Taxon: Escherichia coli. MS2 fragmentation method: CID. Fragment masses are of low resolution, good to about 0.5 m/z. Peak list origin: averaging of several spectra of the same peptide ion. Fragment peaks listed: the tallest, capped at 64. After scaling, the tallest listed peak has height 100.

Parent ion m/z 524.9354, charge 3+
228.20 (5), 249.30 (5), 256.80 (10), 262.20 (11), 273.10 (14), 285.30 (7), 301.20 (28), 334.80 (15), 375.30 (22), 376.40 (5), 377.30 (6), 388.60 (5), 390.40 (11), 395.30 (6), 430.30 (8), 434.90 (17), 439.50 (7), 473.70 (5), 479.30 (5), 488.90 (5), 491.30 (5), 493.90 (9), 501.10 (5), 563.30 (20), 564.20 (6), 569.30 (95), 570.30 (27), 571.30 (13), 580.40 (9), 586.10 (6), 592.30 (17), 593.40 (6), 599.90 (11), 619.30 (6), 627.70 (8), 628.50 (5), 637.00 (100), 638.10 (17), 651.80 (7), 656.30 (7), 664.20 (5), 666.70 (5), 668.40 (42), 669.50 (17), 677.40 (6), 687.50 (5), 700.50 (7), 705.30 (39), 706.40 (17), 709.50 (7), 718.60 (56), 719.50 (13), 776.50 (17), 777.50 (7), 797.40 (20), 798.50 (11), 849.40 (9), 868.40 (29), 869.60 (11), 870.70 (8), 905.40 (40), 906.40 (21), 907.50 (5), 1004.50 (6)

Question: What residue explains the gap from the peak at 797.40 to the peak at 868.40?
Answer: Observed difference: 71.00. Matching residue: alanine (A). Residue mass: 71.04.

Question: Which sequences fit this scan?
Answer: HYFSGIAEVGHISR - 0.99

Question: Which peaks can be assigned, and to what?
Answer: 262.20 y2, 375.30 y3, 256.80 y4++, 569.30 y5, 285.30 y5++, 668.40 y6, 334.80 y6++, 797.40 y7, 868.40 y8, 434.90 y8++, 491.30 y9++, 563.30 y11++, 637.00 y12++, 718.60 y13++, 301.20 b2, 592.30 b5, 705.30 b6, 776.50 b7, 905.40 b8, 1004.50 b9, 599.90 b11++, 656.30 b12++, 390.40 y7-H2O++, 430.30 b3-H2O, 493.90 b9-H2O++, 273.10 a2, 677.40 a6, 376.40 y3 isotope, 570.30 y5 isotope, 593.40 b5 isotope, 669.50 y6 isotope, 706.40 b6 isotope, 777.50 b7 isotope, 798.50 y7 isotope, 869.60 y8 isotope, 906.40 b8 isotope

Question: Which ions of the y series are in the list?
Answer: y2, y3, y4, y5, y6, y7, y8, y9, y11, y12 and y13.

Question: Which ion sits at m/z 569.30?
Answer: The m/z 569.30 peak is y5, meaning the last 5 residues (GHISR), charge 1+.